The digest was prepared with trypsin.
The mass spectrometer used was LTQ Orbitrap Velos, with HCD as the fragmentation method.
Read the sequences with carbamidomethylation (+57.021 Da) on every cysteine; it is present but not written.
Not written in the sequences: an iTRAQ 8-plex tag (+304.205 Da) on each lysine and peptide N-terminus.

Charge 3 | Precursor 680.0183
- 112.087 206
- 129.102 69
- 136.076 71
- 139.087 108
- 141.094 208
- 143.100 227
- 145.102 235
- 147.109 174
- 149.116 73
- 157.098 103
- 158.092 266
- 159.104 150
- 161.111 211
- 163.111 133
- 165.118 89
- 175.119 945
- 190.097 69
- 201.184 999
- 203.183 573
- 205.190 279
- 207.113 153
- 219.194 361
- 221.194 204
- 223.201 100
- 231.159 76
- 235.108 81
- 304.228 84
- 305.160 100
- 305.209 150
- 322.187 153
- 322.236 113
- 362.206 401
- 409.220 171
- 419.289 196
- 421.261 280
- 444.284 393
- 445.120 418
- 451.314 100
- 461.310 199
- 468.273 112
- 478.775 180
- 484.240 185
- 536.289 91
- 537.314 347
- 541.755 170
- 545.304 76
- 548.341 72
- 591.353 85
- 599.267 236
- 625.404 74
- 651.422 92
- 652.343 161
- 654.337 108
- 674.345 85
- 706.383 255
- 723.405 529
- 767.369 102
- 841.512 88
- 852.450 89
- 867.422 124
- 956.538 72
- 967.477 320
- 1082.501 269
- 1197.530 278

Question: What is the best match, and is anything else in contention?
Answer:
1. RFDEDDDKSFR - 99%

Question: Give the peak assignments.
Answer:
112.09 → immonium R-NH3
158.09 → y1-NH3+
175.12 → y1+
207.11 → SF-CO internal
231.16 → b1++
235.11 → SF internal
305.16 → y2-NH3+
305.21 → whole tag
322.19 → y2+
362.21 → b3++
409.22 → y3+
421.26 → y4++
461.31 → b1+
478.78 → y5++
484.24 → b5++
536.29 → y6++
541.76 → b6++
591.35 → b2-NH3+
599.27 → b7++
674.35 → precursor-NH3+++
706.38 → b3-NH3+
723.41 → b3+
841.51 → y4+
852.45 → b4+
956.54 → y5+
967.48 → b5+
1082.50 → b6+
1197.53 → b7+

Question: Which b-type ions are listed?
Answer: b1, b3, b4, b5, b6 and b7.